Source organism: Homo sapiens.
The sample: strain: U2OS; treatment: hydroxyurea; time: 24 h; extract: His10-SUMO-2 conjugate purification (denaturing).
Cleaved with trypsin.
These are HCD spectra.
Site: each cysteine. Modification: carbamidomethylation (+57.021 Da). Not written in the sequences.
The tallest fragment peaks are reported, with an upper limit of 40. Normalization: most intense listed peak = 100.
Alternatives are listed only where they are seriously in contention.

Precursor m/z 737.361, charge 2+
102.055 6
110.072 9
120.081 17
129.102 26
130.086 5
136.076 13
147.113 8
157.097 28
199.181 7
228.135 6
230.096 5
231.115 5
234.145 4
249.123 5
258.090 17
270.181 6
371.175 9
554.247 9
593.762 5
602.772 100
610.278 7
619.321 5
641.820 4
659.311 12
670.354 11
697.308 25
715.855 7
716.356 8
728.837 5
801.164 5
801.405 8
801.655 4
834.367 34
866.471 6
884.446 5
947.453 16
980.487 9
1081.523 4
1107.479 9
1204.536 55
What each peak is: 110.07 H immonium, 120.08 F immonium, 129.10 a1, 157.10 b1, 230.10 int PC-CO, 258.09 int PC, 270.18 b2, 371.18 int LPC, 554.25 y8(2+), 593.76 y9-H2O(2+), 602.77 y9(2+), 610.28 y4, 659.31 y10(2+), 697.31 y5, 728.84 prec-NH3(2+), 834.37 y6, 947.45 y7, 1107.48 y8, 1204.54 y9
Leading candidate: (+43.01)-LLPCLHSFCQR [very strong, 99%]
Monoisotopic mass: 1472.7017 Da; Bonds covered: 7 of 10; Protein: Transcription intermediary factor 1-alpha (TRIM24, O15164); Protein positions: 70-80; Taxon: Homo sapiens; Neutral mass: 1472.707 Da